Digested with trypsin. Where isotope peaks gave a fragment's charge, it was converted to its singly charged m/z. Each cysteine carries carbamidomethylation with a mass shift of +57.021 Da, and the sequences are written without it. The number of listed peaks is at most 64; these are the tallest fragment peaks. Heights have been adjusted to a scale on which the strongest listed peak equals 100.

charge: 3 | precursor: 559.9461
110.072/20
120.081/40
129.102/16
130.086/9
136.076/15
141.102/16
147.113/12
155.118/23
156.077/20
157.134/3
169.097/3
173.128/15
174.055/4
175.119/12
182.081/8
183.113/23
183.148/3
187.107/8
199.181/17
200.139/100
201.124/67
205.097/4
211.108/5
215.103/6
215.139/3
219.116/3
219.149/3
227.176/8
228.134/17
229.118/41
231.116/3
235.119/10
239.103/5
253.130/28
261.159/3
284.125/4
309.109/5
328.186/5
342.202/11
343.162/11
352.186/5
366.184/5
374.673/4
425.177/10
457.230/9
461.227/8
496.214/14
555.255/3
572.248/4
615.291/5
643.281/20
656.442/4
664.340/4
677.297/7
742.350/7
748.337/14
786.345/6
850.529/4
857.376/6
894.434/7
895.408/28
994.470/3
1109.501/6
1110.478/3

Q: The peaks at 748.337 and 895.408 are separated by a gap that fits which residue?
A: It works out to 147.071, which fits phenylalanine (F) (residue mass 147.068).

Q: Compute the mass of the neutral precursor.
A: The calculation (m/z − 1.00728) × 3 returns 1676.816 Da.

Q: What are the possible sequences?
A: NIDIIDVFATDHAPH
P(correct): 99%
Other contenders: nothing close

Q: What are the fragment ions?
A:
ion	m/z
H immonium	110.072
F immonium	120.081
internal AP-CO	141.102
y1	156.077
internal AP	169.097
internal DV-CO	187.107
internal II-CO	199.181
a2	200.139
internal ID-CO	201.124
b2-NH3	211.108
internal DV	215.103
internal II	227.176
b2	228.134
internal ID	229.118
y4^2	231.116
y2-H2O	235.119
y2	253.130
internal IDV	328.186
internal IDI	342.202
b3	343.162
y7^2	374.673
internal ATDH	425.177
internal DIID	457.230
y4	461.227
y10^2	555.255
y6	677.297
y7	748.337
y8	895.408
y9	994.470
y10	1109.501

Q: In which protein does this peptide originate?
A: Beta-galactosidase (SFRICE_014378, A0A2H1WN59, Spodoptera frugiperda), residues 2386 to 2400; number of other genes with the same peptide: 2.

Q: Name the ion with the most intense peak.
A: Identity of m/z 200.139: a2 - the first 2 residues (NI), charge 1+, minus CO.

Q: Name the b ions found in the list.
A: b2 and b3.